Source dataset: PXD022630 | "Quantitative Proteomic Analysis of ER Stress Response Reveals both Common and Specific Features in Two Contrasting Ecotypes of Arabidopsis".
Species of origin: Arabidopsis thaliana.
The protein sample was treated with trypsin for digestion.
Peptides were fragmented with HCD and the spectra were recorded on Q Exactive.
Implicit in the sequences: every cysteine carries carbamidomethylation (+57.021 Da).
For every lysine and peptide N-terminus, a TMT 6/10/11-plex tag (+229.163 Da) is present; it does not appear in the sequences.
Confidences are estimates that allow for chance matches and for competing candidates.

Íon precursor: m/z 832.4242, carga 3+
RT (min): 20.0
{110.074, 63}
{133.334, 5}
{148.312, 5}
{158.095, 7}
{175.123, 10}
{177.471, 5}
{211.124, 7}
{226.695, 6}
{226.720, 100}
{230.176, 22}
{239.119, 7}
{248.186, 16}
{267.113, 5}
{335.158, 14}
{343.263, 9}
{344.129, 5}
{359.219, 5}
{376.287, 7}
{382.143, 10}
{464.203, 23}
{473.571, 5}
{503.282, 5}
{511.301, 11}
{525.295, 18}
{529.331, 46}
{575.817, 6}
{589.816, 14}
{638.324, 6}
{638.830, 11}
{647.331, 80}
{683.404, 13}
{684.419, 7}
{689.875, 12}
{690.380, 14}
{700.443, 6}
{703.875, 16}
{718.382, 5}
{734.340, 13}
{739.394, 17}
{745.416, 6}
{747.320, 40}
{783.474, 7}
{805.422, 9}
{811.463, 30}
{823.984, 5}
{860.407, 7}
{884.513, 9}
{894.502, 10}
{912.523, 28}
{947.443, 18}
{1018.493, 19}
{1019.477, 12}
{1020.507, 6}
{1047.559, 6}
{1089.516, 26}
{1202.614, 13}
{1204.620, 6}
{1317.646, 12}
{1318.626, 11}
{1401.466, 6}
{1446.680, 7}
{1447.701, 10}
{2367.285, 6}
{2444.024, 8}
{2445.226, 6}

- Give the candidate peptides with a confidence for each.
  IGEPGQTHEDLAASLPADECR, secure, 99%

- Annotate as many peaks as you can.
  imm. H: 110.074
y1-NH3: 158.095
y1: 175.123
internal TH-CO: 211.124
cleaved tag: 230.176
internal TH: 239.119
internal HE: 267.113
y2: 335.158
b1: 343.263
internal HED: 382.143
y3: 464.203
b8++: 525.295
b3: 529.331
b9++: 589.816
b10-H2O++: 638.324
b10-NH3++: 638.830
b10++: 647.331
b5: 683.404
b5 isotope: 684.419
b11++: 703.875
b12++: 739.394
y6: 747.320
a6: 783.474
b6: 811.463
y7: 860.407
a7: 884.513
b7-H2O: 894.502
b7: 912.523
y8: 947.443
y9: 1018.493
y10: 1089.516
y11: 1202.614
y12: 1317.646
y13: 1446.680
y13 isotope: 1447.701

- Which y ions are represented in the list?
  y1, y2, y3, y6, y7, y8, y9, y10, y11, y12 and y13.